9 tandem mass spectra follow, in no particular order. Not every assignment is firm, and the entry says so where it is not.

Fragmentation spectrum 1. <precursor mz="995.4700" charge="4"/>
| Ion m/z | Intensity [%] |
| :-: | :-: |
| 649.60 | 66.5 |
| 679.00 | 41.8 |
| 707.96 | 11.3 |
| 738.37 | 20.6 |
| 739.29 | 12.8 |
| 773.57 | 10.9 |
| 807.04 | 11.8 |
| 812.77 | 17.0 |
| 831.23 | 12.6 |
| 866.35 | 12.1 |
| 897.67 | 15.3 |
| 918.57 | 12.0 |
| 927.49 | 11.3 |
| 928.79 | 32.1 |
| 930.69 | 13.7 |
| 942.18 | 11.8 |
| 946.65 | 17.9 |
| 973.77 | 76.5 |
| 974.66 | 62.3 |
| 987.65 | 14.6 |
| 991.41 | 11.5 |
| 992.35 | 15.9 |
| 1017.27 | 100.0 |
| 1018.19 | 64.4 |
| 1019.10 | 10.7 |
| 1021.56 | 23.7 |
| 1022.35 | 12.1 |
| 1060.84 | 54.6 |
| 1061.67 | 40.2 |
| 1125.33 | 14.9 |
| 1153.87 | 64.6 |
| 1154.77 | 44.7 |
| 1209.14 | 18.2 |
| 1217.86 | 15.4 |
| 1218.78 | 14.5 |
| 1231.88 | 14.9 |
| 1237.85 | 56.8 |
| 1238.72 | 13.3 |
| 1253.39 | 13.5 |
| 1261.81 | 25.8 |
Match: VVAPVESHVPESNQAQGESPAAN(+0.98)EGTTVQHPEAPQEEK
How sure: doubtful, 25%
Next best: VVAPVESHVPESN(+0.98)QAQGESPAANEGTTVQHPEAPQEEK, doubtful, 15%; VVAPVESHVPESNQAQGESPAANEGTTVQ(+0.98)HPEAPQEEK, doubtful, 15%; VVAPVESHVPESNQAQGESPAANEGTTVQHPEAPQ(+0.98)EEK, doubtful, 10%; something else, doubtful, 35%
Labelled peaks, taking the likeliest candidate: y8 at 927.49 | y19(2+) at 1017.27 | y19(3+) at 679.00 | y20(2+) at 1060.84 | y20(3+) at 707.96 | y22(2+) at 1153.87 | b9 at 918.57 | b19(2+) at 973.77

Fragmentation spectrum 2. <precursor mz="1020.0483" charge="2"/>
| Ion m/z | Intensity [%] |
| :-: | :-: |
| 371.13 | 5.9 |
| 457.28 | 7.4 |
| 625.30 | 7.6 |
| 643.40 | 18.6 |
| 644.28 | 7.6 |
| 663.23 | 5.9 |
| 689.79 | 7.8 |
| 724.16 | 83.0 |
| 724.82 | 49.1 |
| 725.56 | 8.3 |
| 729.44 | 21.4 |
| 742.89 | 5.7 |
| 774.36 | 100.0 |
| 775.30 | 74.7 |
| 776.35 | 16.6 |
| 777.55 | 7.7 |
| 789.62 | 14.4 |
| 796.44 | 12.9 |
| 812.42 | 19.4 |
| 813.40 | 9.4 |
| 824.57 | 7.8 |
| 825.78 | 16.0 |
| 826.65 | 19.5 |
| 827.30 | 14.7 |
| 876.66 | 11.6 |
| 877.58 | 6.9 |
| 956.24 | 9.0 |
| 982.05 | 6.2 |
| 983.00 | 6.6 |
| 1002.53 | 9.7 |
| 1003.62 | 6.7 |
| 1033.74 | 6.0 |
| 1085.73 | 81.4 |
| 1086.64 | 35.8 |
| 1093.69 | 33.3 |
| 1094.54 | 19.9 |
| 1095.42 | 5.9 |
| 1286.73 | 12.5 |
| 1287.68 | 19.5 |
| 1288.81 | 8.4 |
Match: TVSTPAPVPVIESTEAIEAK
How sure: tentative, 55%
Next best: something else, tentative, 45%
Labelled peaks: y12 at 1286.73 | y17(2+) at 876.66 | y6-NH3 at 643.40 | b4-H2O at 371.13 | a8 at 725.56 | y6-NH3 iso1 at 644.28

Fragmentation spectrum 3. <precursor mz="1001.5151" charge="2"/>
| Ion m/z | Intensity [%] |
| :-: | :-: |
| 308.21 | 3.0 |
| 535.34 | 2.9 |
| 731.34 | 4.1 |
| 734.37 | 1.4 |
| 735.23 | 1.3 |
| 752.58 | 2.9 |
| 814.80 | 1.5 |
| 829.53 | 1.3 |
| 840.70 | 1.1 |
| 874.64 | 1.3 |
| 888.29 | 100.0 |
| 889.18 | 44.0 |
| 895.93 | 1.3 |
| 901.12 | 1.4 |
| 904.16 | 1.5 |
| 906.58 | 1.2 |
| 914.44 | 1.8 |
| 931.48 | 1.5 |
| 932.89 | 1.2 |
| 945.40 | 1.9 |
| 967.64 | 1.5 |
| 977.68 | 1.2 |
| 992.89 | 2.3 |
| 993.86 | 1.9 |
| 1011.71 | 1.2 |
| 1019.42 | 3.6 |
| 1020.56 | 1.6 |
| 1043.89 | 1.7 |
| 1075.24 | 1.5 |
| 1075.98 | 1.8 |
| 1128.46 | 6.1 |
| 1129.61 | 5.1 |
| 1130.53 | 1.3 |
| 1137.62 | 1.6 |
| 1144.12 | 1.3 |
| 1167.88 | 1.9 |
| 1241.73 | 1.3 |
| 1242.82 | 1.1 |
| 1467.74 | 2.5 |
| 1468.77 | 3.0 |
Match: LNPPLPEIPNGEWLC(+57.02)PR
How sure: leaning, 80%
Next best: something else, doubtful, 20%
Labelled peaks: y5 at 731.34 | y9 at 1128.46 | y12 at 1467.74 | y15(2+) at 888.29 | b5 at 535.34 | b3-NH3 at 308.21 | y9 iso1 at 1129.61

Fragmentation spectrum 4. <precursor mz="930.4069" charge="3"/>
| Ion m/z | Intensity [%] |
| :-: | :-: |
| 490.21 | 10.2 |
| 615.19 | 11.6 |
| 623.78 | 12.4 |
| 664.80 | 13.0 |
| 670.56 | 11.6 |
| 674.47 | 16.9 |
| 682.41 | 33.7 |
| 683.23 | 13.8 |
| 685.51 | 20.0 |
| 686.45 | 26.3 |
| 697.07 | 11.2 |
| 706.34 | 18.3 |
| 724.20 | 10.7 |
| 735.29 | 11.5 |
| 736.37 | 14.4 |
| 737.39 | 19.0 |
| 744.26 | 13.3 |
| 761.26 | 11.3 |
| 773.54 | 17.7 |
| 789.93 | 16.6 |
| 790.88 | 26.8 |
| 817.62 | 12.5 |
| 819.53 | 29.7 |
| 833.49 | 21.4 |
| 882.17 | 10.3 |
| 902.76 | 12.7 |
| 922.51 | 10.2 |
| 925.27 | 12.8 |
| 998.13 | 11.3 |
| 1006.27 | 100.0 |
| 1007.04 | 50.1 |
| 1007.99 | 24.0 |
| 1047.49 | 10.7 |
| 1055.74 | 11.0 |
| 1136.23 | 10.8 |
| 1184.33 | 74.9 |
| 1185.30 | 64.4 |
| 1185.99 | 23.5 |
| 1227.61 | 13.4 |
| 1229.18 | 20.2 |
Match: TSFSPC(+57.02)VPQC(+57.02)QTQGSYGSFTEQHR
How sure: fairly confident, 90%
Next best: n/a
Elemental formula: C117H173N35O41S2
Share of listed intensity explained: 32%
Bond coverage: 7 of 23
Order not fixed by the main ion series: T1-F3, P5-C6, P8-S15, Y16-S18, T20-R24
Labelled peaks: y5 at 670.56 | y6 at 817.62 | y17(2+) at 1006.27 | y18(2+) at 1055.74 | y20(2+) at 1184.33 | y21(2+) at 1227.61 | b15(2+) at 833.49 | b13(2+) or b7-H2O at 761.26 | b14(2+) or y20(3+) at 789.93

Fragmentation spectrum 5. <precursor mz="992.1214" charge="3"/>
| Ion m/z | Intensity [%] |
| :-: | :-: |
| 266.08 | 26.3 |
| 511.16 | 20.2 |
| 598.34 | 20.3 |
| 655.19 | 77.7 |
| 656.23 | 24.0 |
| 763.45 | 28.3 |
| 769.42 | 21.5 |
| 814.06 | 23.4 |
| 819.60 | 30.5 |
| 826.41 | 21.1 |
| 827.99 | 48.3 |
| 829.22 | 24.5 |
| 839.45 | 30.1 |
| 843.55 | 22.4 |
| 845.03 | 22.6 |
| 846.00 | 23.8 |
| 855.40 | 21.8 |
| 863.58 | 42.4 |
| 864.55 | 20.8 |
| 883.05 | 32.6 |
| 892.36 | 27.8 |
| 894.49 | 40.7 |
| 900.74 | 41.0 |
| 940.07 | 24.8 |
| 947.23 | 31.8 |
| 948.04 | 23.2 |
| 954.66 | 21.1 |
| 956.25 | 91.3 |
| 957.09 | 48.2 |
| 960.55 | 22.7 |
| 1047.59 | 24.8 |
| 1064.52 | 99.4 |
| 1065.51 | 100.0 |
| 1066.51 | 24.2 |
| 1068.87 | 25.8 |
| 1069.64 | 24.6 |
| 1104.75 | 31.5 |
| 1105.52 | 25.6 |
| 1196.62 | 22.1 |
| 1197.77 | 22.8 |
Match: VM(+15.99)SNLVEHNGVLESEAGQPQALGSSGTC(+57.02)S
How sure: fairly confident, 85%
Next best: something else, doubtful, 15%
Elemental formula: C120H196N36O48S2
Share of listed intensity explained: 50%
Bond coverage: 11 of 28
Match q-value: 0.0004
Source protein: Ribosomal RNA processing protein 1 homolog B (RRP1B, Q14684)
Protein positions: 601-629
Cleavage: one end was not made by the enzyme
Order not fixed by the main ion series: V1-V11, L12-S14, P19-Q20, A21-L22, S25-T27, C28-S29
Labelled peaks: y2 at 266.08 | y5 at 511.16 | y6 at 598.34 | y7 at 655.19 | y9 at 839.45 | y11 at 1064.52 | b11 at 1196.62 | b14(2+) at 763.45 | b15(2+) at 827.99 | b16(2+) at 863.58 | b17(2+) at 892.36 | b18(2+) at 956.25 | b20(2+) at 1068.87 | y11-NH3 at 1047.59 | b17-H2O(2+) at 883.05 | b18-H2O(2+) at 947.23 | y7 iso1 at 656.23

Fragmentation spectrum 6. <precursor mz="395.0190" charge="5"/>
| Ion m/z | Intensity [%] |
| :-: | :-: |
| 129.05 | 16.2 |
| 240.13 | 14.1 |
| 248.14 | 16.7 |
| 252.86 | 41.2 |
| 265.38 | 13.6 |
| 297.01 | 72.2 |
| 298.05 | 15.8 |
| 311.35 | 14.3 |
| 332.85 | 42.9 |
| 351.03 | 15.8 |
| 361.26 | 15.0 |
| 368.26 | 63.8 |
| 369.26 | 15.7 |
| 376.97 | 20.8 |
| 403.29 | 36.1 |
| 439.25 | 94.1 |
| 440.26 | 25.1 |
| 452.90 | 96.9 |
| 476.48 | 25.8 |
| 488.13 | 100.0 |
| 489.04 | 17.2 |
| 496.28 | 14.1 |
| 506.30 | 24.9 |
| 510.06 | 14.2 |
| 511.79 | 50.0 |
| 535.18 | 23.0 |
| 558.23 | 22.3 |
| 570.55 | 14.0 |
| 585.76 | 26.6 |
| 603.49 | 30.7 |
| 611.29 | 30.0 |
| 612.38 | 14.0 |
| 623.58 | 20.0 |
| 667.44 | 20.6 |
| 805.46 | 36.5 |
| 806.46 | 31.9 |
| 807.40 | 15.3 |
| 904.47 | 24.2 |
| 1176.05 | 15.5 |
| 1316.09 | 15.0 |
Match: TDTGEPM(+15.99)GRGTKVILHLK at M+2
How sure: tentative, 45%
Next best: something else, tentative, 55%
Labelled peaks: y8(2+) at 476.48 | y11(2+) at 611.29 | b5(2+) at 252.86 | b8 at 805.46 | b8(2+) at 403.29 | y1-H2O at 129.05 | y9-NH3(2+) or y9-H2O(2+) at 496.28 | b10(2+) or y4 at 510.06 | y5 or y17(3+) at 623.58

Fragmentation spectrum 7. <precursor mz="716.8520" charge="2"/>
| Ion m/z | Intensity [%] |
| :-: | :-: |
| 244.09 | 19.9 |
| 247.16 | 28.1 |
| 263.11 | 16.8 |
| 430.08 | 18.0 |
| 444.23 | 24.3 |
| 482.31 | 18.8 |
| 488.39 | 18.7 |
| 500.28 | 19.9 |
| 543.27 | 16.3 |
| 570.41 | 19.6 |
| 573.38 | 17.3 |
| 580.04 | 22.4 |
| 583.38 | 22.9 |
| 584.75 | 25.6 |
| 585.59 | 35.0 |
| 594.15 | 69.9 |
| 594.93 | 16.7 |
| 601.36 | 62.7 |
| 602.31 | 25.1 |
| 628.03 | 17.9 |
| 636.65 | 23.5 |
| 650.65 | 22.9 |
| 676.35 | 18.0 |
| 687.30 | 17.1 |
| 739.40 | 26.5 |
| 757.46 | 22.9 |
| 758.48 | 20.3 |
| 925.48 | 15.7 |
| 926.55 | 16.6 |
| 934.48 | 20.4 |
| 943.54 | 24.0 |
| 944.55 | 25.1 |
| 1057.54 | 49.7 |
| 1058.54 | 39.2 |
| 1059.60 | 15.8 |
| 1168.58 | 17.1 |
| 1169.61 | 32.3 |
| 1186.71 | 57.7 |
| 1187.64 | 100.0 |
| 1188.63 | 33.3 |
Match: EKEISGLWNELD
How sure: confident, 99%
Next best: n/a
Elemental formula: C63H97N15O23
Share of listed intensity explained: 43%
Bond coverage: 5 of 11
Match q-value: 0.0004
Source protein: Kinectin (KTN1, Q86UP2)
Protein positions: 1005-1016
Cleavage: one end was not made by the enzyme
Order not fixed by the main ion series: E1-I4, S5-L7, L11-D12
Labelled peaks: y2 at 247.16 | y5 at 676.35 | b4 at 500.28 | b7 at 757.46 | b8 at 943.54 | b9 at 1057.54 | b10 at 1186.71 | b10(2+) at 594.15 | b4-H2O at 482.31 | b5-NH3 at 570.41 | b7-H2O at 739.40 | b8-H2O at 925.48 | b8-NH3 at 926.55 | b10-H2O at 1168.58 | b10-NH3 at 1169.61 | b9 iso1 at 1058.54

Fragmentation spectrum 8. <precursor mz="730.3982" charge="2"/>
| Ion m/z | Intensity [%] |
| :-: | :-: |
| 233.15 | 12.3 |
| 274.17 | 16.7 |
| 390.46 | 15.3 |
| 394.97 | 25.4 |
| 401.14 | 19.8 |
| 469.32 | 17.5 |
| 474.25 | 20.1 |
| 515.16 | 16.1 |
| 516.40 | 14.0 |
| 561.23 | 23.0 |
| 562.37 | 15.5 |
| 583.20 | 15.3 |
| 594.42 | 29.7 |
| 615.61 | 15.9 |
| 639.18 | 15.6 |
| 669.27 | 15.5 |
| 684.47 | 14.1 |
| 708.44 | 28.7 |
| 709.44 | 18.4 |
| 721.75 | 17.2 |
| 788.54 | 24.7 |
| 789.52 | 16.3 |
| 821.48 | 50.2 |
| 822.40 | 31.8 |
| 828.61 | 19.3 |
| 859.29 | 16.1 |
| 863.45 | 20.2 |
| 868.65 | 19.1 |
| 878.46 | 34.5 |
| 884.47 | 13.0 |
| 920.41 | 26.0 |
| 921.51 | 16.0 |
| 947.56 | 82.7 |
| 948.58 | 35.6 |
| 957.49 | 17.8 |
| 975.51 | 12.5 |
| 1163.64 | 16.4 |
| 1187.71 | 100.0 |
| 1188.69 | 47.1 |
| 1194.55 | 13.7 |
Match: ALINQVLFSPDSR
How sure: leaning, 70%
Next best: something else, doubtful, 30%
Labelled peaks: y4 at 474.25 | y5 at 561.23 | y6 at 708.44 | y7 at 821.48 | y8 at 920.41 | p-H2O(2+) at 721.75 | y7 iso1 at 822.40 | y8 iso1 at 921.51

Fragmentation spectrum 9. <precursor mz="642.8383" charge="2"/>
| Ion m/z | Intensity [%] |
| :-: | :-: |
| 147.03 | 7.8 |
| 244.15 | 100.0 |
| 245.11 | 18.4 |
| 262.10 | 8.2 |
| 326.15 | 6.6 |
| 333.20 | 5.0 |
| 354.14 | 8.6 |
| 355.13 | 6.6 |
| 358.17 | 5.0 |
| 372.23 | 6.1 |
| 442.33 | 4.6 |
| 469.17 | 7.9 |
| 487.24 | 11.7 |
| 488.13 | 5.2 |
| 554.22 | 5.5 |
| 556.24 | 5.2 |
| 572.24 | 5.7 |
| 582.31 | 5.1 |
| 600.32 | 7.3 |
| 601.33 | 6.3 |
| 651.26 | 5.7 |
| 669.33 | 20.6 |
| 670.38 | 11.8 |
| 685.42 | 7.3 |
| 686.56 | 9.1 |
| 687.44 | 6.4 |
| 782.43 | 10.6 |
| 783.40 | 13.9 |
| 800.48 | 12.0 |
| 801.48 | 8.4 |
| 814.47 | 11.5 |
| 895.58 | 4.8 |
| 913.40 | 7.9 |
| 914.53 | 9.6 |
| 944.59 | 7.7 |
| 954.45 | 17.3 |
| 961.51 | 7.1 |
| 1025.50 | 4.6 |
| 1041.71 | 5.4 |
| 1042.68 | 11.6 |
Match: EVEEISLLQPQ
How sure: confident, 99%
Next best: n/a
Elemental formula: C56H93N13O21
Share of listed intensity explained: 62%
Bond coverage: 7 of 10
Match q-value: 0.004
Source protein: Nucleolar protein 56 (NOP56, O00567)
Protein positions: 21-31
Cleavage: one end was not made by the enzyme
Order not fixed by the main ion series: E1-E3, S6-L7
Labelled peaks: y1 at 147.03 | y2 at 244.15 | y3 at 372.23 | y6 at 685.42 | b3 at 358.17 | b4 at 487.24 | b5 at 600.32 | b7 at 800.48 | b8 at 913.40 | b9 at 1041.71 | y3-H2O at 354.14 | b4-H2O at 469.17 | b5-H2O at 582.31 | b6-H2O at 669.33 | b7-H2O at 782.43 | b7-NH3 at 783.40 | b8-H2O at 895.58 | a5 at 572.24 | b4 iso1 at 488.13 | b6-H2O iso1 at 670.38

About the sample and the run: The sample comes from Homo sapiens. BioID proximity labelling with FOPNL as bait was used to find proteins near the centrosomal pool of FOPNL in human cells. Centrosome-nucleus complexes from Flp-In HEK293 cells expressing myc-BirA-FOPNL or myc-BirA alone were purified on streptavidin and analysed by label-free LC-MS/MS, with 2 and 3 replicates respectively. Recorded for this sample: strain: HEK293 Flp-In T-REx; material: centrosome-nucleus complexes; extract: streptavidin pull-down (BioID). The proteins were cleaved with trypsin. Spectra were recorded on Orbitrap Fusion using CID fragmentation. Fragment masses are of low resolution, good to about 0.5 m/z.